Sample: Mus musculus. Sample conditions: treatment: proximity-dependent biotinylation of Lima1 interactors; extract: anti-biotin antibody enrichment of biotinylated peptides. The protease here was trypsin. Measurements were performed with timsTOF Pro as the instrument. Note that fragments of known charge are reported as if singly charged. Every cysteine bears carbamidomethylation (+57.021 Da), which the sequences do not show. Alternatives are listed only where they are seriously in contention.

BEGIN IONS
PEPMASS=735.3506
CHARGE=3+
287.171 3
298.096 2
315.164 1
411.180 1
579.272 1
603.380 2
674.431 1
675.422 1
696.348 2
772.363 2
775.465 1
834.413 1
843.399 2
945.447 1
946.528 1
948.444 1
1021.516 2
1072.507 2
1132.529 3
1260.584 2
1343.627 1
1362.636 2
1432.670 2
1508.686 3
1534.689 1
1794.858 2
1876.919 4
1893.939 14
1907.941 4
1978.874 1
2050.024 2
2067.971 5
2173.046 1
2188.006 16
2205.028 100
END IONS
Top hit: HCISVVHNGQQTAFDFTSR, 0.90
Chemical formula: C94H142N30O30S
Mass error: +3.2 ppm
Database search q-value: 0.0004
Protein: LLGL scribble cell polarity complex component 2 (Llgl2, Q3TJ91)
Species: Mus musculus
Precursor neutral mass: 2203.030 Da
Residues the ladder does not order: H1-C2, S4-V6, H7-Q10, F14-R19
Identified fragments:
772.36	y(6)+
843.40	y(7)+
1072.51	y(9)+
1508.69	y(13)+
298.10	b(2)+
411.18	b(3)+
696.35	b(6)+
1132.53	b(10)+
1260.58	b(11)+
1432.67	b(13)+
579.27	b(5)-H2O+
1343.63	b(12)-H2O+